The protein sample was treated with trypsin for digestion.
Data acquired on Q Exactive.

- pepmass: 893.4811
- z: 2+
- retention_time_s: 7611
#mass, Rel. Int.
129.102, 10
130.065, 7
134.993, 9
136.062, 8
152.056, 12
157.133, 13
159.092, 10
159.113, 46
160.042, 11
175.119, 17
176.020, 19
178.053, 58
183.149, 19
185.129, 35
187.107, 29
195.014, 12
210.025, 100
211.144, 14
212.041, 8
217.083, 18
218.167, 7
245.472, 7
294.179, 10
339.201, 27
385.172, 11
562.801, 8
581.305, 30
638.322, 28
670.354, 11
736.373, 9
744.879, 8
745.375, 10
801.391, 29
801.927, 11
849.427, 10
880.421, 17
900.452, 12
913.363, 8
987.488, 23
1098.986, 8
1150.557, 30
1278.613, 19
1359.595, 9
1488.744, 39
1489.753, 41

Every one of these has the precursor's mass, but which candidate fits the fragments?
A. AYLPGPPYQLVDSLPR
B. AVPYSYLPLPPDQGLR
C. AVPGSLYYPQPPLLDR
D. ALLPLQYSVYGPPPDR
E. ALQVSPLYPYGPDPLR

Selected: D, ALLPLQYSVYGPPPDR.

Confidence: 0.99
Fragment annotation: 1489.753 (y13+i), 1488.744 (y13), 185.129 (b2), 1150.557 (y10), 581.305 (y5), 801.391 (y7), 638.322 (y6), 339.201 (int(PLQ)), 987.488 (y9), 1278.613 (y11), 175.119 (y1), 157.133 (a2), 900.452 (y8), 745.375 (y13^2+i), 736.373 (y13-NH3^2), 744.879 (y13^2)